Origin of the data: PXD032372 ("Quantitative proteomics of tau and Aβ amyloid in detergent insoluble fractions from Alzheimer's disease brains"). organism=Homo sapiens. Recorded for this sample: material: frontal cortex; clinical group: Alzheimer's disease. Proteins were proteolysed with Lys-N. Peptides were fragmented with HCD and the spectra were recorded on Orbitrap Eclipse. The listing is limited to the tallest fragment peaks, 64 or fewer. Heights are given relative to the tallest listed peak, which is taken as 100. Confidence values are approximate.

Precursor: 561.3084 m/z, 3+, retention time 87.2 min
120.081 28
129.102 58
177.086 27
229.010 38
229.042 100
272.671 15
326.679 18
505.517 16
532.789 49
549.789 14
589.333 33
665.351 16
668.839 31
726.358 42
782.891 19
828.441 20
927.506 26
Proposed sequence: KEEVASALVHILQSTG (confidence 0.90)
Molecular formula: C73H124N20O25 | Error: -0.8 ppm | Matched intensity: 28% | Cleavages seen: 5 of 15 | Protein match: Ras/Rap GTPase-activating protein SynGAP (SYNGAP1, Q96PV0) | Residues: 444-459 | Taxon: Homo sapiens
Interpreted peaks: 177.086 y(2); 828.441 b(8); 927.506 b(9); 532.789 b(10)++; 589.333 b(11)++